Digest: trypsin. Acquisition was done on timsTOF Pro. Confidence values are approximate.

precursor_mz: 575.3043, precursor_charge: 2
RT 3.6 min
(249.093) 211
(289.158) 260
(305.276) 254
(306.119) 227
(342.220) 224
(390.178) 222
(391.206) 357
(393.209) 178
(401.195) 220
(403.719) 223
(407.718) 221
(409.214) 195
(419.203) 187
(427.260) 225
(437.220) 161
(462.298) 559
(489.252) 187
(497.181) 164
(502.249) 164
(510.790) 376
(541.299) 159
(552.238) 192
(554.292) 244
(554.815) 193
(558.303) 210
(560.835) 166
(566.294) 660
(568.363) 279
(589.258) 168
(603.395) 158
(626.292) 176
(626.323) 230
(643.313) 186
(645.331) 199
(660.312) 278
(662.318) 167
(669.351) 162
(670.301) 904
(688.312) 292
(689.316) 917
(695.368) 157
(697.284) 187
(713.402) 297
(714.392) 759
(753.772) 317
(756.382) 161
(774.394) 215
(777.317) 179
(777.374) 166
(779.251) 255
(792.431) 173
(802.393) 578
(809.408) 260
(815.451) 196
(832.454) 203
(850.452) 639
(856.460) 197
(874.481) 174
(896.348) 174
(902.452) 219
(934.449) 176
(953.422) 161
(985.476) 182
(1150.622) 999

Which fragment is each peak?
y4: 462.298
y6: 713.402
y7: 850.452
y9(2+): 510.790
b4: 437.220
b6: 688.312
b8: 902.452
b9(2+): 502.249
y7-H2O: 832.454
b4-H2O: 419.203
b6-H2O: 670.301
b9-H2O: 985.476
precursor-H2O(2+): 566.294

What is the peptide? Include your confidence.
EGLHNHLTTK
Probability: 0.99
Runners-up: none close

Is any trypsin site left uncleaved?
Missed sites: 0.

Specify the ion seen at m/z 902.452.
Ion b8 is the peak at m/z 902.452: the first 8 residues (EGLHNHLT), charge 1+.